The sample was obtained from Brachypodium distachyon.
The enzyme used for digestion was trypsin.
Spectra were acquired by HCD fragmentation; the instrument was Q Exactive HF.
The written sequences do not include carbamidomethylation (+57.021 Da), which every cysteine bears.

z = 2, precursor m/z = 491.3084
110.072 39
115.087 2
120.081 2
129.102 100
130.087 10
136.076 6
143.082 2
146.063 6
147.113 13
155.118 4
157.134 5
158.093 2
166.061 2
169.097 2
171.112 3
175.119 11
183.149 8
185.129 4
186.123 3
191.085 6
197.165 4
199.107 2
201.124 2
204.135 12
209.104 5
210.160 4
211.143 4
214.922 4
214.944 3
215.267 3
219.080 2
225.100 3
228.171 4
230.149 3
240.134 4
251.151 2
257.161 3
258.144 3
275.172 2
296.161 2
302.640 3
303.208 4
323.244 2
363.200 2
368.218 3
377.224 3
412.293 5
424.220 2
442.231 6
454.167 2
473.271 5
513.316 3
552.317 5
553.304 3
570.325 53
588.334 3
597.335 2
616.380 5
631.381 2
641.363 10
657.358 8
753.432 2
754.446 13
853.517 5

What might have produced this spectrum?
1. KVLAPPTQK | 99%

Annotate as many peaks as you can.
129.102 [y1-H2O], 570.325 [y5], 754.446 [y7], 147.113 [y1], 641.363 [y6], 130.087 [y1-NH3], 853.517 [y8], 552.317 [y5-H2O], 473.271 [y4], 412.293 [b4], 228.171 [b2], 211.143 [b2-NH3], 210.160 [b2-H2O], 258.144 [y2-NH3], 257.161 [y2-H2O], 553.304 [y5-NH3], 296.161 [PPT internal], 424.220 [PPTQ internal], 323.244 [b3-H2O], 275.172 [y2]

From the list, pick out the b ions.
b2 and b4.

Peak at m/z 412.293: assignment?
m/z 412.293 is identified as b4, representing the first 4 residues (KVLA), charge 1+.